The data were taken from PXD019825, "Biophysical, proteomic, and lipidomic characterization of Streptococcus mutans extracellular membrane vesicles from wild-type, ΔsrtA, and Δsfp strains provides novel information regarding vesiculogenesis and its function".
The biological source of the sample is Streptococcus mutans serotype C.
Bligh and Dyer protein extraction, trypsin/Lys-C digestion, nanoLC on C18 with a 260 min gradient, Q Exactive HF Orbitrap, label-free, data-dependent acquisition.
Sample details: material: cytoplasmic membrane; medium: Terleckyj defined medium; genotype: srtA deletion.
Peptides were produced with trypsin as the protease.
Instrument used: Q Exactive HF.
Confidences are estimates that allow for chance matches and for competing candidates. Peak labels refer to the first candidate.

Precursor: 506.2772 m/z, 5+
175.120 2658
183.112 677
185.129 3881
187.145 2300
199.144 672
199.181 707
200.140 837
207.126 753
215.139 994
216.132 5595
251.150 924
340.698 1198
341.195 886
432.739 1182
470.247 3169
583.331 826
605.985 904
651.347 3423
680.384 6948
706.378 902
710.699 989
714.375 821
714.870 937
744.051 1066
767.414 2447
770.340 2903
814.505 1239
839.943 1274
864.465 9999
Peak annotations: y1 at 175.120 | y4 at 470.247 | y5 at 583.331 | y6 at 680.384 | y6++ at 340.698 | y7 at 767.414 | y8 at 864.465 | y8++ at 432.739 | y13++ at 714.375 | y20+++ at 744.051 | b2 at 185.129 | b13-H2O++ at 706.378 | int. IT-CO at 187.145 | int. IT at 215.139 | int. IH at 251.150 | y13++ isotope at 714.870
ID: ALITNSIHHIIESPHPSPLSAHR
How sure: high, 90%
Lower-ranked matches: none
Elemental formula: C112H179N35O32 | Calculated mass: 2526.3455 Da | Precursor error: +1.6 ppm | Share of listed intensity explained: 66% | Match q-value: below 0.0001 | Source protein: Uracil-DNA glycosylase (ung, Q8DTV8) | Position in protein: 168-190 | Species: Streptococcus mutans | Residues the ladder does not order: A1-L2, T4-I10, I11-H15, S20-H22